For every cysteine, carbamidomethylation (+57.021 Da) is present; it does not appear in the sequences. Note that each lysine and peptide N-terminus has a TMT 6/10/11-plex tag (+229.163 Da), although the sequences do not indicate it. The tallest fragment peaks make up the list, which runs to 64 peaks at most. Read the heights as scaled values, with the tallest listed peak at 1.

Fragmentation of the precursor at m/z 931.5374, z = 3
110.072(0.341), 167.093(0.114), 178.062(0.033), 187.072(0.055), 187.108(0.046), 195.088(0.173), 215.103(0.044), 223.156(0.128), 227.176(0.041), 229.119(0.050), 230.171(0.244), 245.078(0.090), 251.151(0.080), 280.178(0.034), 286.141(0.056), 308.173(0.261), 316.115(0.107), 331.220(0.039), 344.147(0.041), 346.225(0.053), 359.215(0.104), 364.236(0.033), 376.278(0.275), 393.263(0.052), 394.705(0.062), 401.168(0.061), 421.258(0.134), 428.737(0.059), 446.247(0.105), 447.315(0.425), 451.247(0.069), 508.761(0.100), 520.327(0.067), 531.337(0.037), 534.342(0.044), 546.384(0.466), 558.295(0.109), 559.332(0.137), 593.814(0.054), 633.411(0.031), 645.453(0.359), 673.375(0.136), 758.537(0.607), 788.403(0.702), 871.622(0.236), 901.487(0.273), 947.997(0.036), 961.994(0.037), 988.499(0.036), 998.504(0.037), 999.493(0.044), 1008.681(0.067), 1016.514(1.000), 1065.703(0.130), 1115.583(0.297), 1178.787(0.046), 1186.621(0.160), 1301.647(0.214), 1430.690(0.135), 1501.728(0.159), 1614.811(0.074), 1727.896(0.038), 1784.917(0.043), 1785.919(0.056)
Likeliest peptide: ESLNDIDVADEALLGHILVVAK
Assignment confidence: secure, 99%
Modifications: only the fixed ones
Theoretical neutral mass: 2791.5737 Da
Matched intensity: 91%
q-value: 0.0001
From protein: Histidine triad (HIT) protein (Dhaf_4293, B8FUM8)
Protein positions: 48-69
Species: Desulfitobacterium hafniense
Measured neutral mass: 2791.590 Da
Assigned peaks:
m/z 376.278: y1 +K
m/z 447.315: y2 +A
m/z 546.384: y3 +V
m/z 645.453: y4 +V
m/z 758.537: y5 +L
m/z 871.622: y6 +I
m/z 1008.681: y7 +H
m/z 1065.703: y8 +G
m/z 1178.787: y9 +L
m/z 359.215: b1 +E
m/z 446.247: b2 +S
m/z 559.332: b3 +L
m/z 673.375: b4 +N
m/z 788.403: b5 +D
m/z 901.487: b6 +I
m/z 1016.514: b7 +D
m/z 1115.583: b8 +V
m/z 1186.621: b9 +A
m/z 1301.647: b10 +D
m/z 1430.690: b11 +E
m/z 1501.728: b12 +A
m/z 1614.811: b13 +L
m/z 1727.896: b14 +L
m/z 1784.917: b15 +G
m/z 998.504: b7-H2O
m/z 999.493: b7-NH3
m/z 331.220: a1
m/z 531.337: a3
m/z 167.093: internal GH-CO
m/z 187.072: internal AD
m/z 187.108: internal DV-CO
m/z 195.088: internal GH
m/z 215.103: internal DV
m/z 223.156: internal HI-CO
m/z 227.176: internal LL
m/z 229.119: internal DI
m/z 245.078: internal DE
m/z 251.151: internal HI
m/z 286.141: internal DVA
m/z 308.173: internal LGH
m/z 316.115: internal ADE
m/z 344.147: internal DID
m/z 364.236: internal HIL
m/z 401.168: internal DVAD
m/z 421.258: internal LLGH
m/z 110.072: immonium H
m/z 230.171: whole tag
m/z 1785.919: b15 isotope

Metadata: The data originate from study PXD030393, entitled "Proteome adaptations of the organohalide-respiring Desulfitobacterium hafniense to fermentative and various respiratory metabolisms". The material is from Desulfitobacterium hafniense DCB-2. Sample details: strain: DCB-2; material: cells; extract: OFF-Gel peptide fraction; fraction: 01. Protease used: trypsin. Instrument used: Orbitrap Fusion Lumos. Fragmentation used: HCD.